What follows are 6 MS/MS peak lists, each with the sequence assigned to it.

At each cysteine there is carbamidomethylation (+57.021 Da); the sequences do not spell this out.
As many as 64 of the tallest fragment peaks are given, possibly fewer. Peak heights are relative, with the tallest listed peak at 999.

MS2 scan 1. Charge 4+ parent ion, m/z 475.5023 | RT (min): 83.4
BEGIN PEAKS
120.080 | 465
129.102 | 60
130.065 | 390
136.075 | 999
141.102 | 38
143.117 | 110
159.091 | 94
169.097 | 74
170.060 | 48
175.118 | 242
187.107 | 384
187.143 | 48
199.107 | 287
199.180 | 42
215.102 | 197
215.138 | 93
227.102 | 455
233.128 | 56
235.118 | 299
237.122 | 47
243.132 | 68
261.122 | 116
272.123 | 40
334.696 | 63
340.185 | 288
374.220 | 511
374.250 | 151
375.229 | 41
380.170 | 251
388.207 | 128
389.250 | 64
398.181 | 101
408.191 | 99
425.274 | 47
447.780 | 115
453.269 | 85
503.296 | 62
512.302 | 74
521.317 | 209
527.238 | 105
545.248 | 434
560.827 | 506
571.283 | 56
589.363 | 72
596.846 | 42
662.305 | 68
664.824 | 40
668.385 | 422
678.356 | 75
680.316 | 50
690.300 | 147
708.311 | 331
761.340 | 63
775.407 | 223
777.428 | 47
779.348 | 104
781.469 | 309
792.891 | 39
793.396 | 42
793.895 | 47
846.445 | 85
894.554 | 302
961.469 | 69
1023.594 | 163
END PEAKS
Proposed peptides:
#1 HPYFYAPELLFFAKR | secure
Calculated mass: 1897.9879 Da | Explained intensity: 75% | Backbone bonds with an ion: 12 of 14 | Taxon: Homo sapiens
Annotation:
- immonium Y, 136.075
- y9+++, 374.220
- y9++, 560.827
- immonium F, 120.080
- internal-PE, 227.102
- b4+, 545.248
- y5+, 668.385
- b5+, 708.311
- y6+, 781.469
- y7+, 894.554
- b2+, 235.118
- internal-PEL, 340.185
- internal-PE-CO, 199.107
- b3-H2O+, 380.170
- y1+, 175.118
- y4+, 521.317
- y8+, 1023.594
- y3+, 374.250
- b5-H2O+, 690.300
- internal-PY, 261.122
- y7++, 447.780
- b4-H2O+, 527.238
- b6+, 779.348
- b3+, 398.181
- internal-PYF, 408.191
- internal-EL-CO, 215.138
- internal-PELL, 453.269
- internal-AP, 169.097
- y8++, 512.302
- internal-EL, 243.132
- y5++, 334.696
- b6-H2O+, 761.340
- y8-H2O++, 503.296
- internal-PY-CO, 233.128
- a5+, 680.316
- internal-AP-CO, 141.102

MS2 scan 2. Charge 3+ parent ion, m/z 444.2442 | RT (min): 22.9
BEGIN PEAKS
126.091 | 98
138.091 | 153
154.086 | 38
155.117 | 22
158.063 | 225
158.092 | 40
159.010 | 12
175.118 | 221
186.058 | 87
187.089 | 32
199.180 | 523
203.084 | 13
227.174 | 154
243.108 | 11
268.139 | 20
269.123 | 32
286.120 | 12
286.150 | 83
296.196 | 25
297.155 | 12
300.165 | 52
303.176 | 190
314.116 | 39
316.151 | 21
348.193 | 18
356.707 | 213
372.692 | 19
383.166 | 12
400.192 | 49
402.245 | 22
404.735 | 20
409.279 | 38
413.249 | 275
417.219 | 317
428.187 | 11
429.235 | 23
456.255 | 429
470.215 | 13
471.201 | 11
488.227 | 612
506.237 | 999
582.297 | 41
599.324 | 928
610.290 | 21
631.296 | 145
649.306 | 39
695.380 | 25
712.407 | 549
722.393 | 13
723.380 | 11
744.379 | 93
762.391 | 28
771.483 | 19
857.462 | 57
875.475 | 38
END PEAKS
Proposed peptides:
#1 SLDLDSIIAEVR | probable
Calculated mass: 1329.7140 Da | Explained intensity: 14% | Backbone bonds with an ion: 6 of 11
Annotation:
- y4-H2O+, 456.255
- y1+, 175.118
- b6+, 631.296
- b7+, 744.379
- b8+, 857.462
- y1-NH3+, 158.092
- b4+, 429.235
- b3+, 316.151

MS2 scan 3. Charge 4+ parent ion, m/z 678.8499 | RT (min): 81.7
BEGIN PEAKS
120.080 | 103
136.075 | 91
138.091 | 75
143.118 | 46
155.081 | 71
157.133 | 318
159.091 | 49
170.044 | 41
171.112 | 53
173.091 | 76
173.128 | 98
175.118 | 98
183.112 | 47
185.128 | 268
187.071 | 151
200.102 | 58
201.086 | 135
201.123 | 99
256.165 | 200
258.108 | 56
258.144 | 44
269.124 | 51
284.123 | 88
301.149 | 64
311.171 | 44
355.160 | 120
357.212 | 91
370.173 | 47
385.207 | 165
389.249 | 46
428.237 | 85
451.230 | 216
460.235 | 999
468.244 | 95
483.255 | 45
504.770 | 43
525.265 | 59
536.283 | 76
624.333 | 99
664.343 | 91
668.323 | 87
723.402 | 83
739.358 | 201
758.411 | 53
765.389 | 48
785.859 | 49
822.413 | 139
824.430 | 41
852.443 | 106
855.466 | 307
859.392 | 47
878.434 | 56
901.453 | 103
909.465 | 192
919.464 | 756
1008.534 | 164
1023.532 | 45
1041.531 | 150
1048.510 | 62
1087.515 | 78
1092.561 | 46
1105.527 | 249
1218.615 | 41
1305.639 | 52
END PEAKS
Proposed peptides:
#1 ALAEPGEAIGVVTAQSIGEPGTQM[Oxidation]TLR | secure
Calculated mass: 2711.3800 Da | Explained intensity: 87% | Backbone bonds with an ion: 19 of 26 | Taxon: Nitrososphaera viennensis
Annotation:
- y8++, 460.235
- y8+, 919.464
- a2+, 157.133
- y8-CH4SO+, 855.466
- b2+, 185.128
- y10+, 1105.527
- y8-H2O++, 451.230
- b8+, 739.358
- b3+, 256.165
- b10+, 909.465
- b4+, 385.207
- b11+, 1008.534
- internal-GE, 187.071
- y10-CH4SO+, 1041.531
- y7+, 822.413
- internal-AE, 201.086
- internal-AEPG, 355.160
- b9+, 852.443
- y8-H2O+, 901.453
- internal-VT, 201.123
- y1+, 175.118
- internal-VT-CO, 173.128
- internal-PGEAI, 468.244
- a4+, 357.212
- y5+, 664.343
- internal-EPG, 284.123
- b7+, 668.323
- y8-CH4SO++, 428.237
- y10-H2O+, 1087.515
- y4+, 536.283
- internal-TA, 173.091
- internal-PG, 155.081
- internal-TAQ, 301.149
- y9+, 1048.510
- internal-PGEAIG, 525.265
- internal-AQ, 200.102
- internal-GEA, 258.108
- internal-IG, 171.112
- y7-CH4SO+, 758.411
- y12+, 1305.639
- y6+, 765.389
- internal-VT-H2O, 183.112
- internal-IG-CO, 143.118
- y3+, 389.249
- internal-SIG, 258.144
- y11+, 1218.615

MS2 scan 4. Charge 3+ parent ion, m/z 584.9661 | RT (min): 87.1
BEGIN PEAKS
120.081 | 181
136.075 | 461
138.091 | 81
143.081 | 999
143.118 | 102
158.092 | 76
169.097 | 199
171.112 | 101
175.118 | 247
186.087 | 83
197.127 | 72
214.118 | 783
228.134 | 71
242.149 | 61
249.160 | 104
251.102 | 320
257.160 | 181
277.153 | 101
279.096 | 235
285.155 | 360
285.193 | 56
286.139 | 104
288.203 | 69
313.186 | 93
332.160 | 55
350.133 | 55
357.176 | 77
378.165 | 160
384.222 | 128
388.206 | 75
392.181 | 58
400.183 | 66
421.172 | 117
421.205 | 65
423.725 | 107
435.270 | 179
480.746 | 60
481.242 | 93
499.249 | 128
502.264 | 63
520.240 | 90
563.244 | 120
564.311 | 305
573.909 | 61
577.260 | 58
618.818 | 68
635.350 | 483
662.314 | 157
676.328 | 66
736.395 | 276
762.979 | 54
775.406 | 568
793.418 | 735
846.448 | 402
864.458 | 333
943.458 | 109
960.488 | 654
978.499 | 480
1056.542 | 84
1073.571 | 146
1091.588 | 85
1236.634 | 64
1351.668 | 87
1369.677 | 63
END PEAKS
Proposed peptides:
#1 AAAAVDYLNAGTAEFLR | secure
Calculated mass: 1751.8842 Da | Explained intensity: 79% | Backbone bonds with an ion: 15 of 16 | Taxon: Nitrososphaera viennensis
Annotation:
- b2+, 143.081
- b3+, 214.118
- y7+, 793.418
- y5+, 635.350
- y9+, 978.499
- immonium Y, 136.075
- y8-H2O+, 846.448
- b4+, 285.155
- y8+, 864.458
- internal-DY-CO, 251.102
- y4+, 564.311
- y6+, 736.395
- y1+, 175.118
- internal-DY, 279.096
- immonium F, 120.081
- a4+, 257.160
- y3+, 435.270
- internal-VDY, 378.165
- b7+, 662.314
- y10-H2O+, 1073.571
- b5+, 384.222
- b6+, 499.249
- b10-NH3+, 943.458
- y8-H2O++, 423.725
- internal-YL-CO, 249.160
- internal-AVD, 286.139
- internal-AV-CO, 143.118
- internal-AV, 171.112
- internal-YL, 277.153
- b6-H2O+, 481.242
- internal-AAAV, 313.186
- y12-H2O+, 1351.668
- y10+, 1091.588
- internal-NA, 186.087
- internal-AAVD, 357.176
- y1-NH3+, 158.092
- y7-H2O++, 388.206
- internal-LN, 228.134
- y2+, 288.203
- y11-H2O++, 618.818
- y12-H2O++, 676.328
- y11-H2O+, 1236.634
- y12+, 1369.677
- internal-AAV, 242.149
- y9-H2O++, 480.746
- internal-DYL, 392.181

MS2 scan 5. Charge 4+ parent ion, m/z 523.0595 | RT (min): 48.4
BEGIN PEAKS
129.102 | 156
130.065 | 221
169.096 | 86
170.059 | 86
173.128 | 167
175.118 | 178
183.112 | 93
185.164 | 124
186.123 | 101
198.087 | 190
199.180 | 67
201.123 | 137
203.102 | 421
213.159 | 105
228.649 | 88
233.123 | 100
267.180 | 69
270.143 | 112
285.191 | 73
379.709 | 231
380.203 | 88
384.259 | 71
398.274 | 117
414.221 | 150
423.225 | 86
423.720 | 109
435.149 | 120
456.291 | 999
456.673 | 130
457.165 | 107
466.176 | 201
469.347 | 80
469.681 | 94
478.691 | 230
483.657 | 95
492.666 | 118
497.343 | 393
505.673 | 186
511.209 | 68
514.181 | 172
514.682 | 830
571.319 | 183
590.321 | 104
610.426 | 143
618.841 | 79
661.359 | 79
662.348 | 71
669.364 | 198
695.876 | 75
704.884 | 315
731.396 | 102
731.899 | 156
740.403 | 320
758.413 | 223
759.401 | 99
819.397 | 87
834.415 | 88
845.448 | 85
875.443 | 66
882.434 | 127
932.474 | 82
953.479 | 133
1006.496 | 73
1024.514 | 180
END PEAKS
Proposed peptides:
#1 GKVIVIAATNRPNAIDPALR | secure
Calculated mass: 2088.2168 Da | Explained intensity: 36% | Backbone bonds with an ion: 11 of 19 | Taxon: Nitrososphaera viennensis
Annotation:
- y4+, 456.291
- b5+, 497.343
- y14++, 740.403
- y13++, 704.884
- y12++, 669.364
- y5+, 571.319
- y1+, 175.118
- y14-H2O++ 13C, 731.899
- b6+, 610.426
- b4+, 398.274
- y14-H2O++, 731.396
- b2+, 186.123
- y4++, 228.649
- b2-NH3+, 169.096
- a5+, 469.347
- y11++, 618.841
- y13-H2O++, 695.876
- b3+, 285.191
- b3-H2O+, 267.180

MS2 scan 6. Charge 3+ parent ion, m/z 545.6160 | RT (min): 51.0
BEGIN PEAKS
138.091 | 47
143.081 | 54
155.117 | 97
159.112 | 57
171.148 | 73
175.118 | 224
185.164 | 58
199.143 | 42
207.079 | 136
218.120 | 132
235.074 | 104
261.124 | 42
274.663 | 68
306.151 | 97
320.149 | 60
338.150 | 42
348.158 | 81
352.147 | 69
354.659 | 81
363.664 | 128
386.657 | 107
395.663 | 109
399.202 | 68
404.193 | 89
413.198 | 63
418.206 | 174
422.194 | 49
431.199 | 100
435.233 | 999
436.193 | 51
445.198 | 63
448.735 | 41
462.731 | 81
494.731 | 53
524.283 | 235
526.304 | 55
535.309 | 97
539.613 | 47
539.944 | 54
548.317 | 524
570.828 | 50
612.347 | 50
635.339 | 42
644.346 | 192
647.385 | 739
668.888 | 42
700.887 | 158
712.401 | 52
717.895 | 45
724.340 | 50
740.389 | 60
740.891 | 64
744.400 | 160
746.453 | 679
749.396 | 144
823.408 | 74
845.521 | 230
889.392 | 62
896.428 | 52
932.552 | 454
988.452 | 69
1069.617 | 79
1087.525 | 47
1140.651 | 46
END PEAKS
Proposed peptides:
#1 M[Oxidation]SIM[Oxidation]AHSVVVLPYR | secure
Calculated mass: 1633.8320 Da | Explained intensity: 80% | Backbone bonds with an ion: 12 of 13 | Taxon: Nitrososphaera viennensis
Annotation:
- y3+, 435.233
- y5+, 647.385
- y6+, 746.453
- y4+, 548.317
- y8+, 932.552
- precursor-CH4SO+++, 524.283
- y7+, 845.521
- y1+, 175.118
- y11++, 644.346
- y3-NH3+, 418.206
- y13++, 744.400
- y12++, 700.887
- a2+, 207.079
- y3++, 218.120
- b7++, 395.663
- b7-H2O++, 386.657
- b2+, 235.074
- y9++, 535.309
- b3+, 348.158
- y9+, 1069.617
- internal-VV-CO, 171.148
- b6++, 352.147
- b9+, 988.452
- y4++, 274.663
- b8++, 445.198
- b8+, 889.392
- y9-H2O++, 526.304
- precursor-NH3+++, 539.944
- b9++, 494.731
- y13-CH4SO++, 712.401
- b8-H2O++, 436.193
- y11-CH4SO++, 612.347
- y10++, 570.828
- precursor-H2O+++, 539.613
- b10+, 1087.525
- y10+, 1140.651
- y11-H2O++, 635.339
- y12-CH4SO++, 668.888
- internal-IM[Oxidation], 261.124
- internal-VV, 199.143

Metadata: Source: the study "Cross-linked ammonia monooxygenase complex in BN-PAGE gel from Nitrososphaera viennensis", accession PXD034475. Sample origin: Nitrososphaera viennensis EN76. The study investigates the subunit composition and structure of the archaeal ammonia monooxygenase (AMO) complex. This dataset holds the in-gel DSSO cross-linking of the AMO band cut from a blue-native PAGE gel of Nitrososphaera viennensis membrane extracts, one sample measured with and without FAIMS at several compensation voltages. The digestion used trypsin. Tandem mass spectra were obtained on Q Exactive HF by means of HCD fragmentation.